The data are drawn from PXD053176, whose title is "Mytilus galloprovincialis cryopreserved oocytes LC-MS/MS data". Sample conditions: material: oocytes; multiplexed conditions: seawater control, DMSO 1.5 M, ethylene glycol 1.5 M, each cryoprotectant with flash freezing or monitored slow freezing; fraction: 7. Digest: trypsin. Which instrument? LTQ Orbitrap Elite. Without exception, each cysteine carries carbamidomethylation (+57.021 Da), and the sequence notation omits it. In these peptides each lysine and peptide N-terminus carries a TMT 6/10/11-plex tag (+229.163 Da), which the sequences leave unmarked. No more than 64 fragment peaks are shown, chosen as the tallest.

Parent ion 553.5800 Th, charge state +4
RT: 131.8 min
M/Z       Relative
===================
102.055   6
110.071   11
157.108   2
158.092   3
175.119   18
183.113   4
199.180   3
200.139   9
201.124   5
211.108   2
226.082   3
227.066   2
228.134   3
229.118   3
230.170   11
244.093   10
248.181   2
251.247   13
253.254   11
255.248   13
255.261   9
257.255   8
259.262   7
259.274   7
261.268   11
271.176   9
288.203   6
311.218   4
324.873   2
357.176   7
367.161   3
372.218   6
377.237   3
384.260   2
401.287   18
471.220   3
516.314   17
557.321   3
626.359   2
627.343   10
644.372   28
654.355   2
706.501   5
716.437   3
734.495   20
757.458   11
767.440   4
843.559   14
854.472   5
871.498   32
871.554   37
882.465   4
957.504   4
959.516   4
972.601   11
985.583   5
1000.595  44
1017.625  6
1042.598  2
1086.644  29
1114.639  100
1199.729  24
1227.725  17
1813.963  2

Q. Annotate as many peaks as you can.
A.
1114.639  b5+
1000.595  b4+
871.554  b3+
871.498  y7+
1086.644  a5+
644.372  y5+
1199.729  a6+
734.495  b2+
401.287  y3+
175.119  y1+
516.314  y4+
1227.725  b6+
843.559  a3+
110.071  immonium H
230.170  whole tag
757.458  y6+
972.601  a4+
244.093  internal-EN
627.343  y5-NH3+
200.139  internal-NI-CO
271.176  y2-NH3+
357.176  internal-ENI
102.055  immonium E
288.203  y2+
372.218  b5+++
201.124  internal-DI-CO
854.472  y7-NH3+
706.501  a2+
228.134  internal-NI
226.082  internal-EN-H2O
158.092  y1-NH3+
471.220  internal-NIQD
229.118  internal-DI
377.237  b1+
626.359  y5-H2O+
384.260  y3-NH3+
157.108  y1-H2O+

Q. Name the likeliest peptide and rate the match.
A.
1) FKHENIINIQDILR, near certain, 99%

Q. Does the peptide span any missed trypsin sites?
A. 1 left uncut: after K2.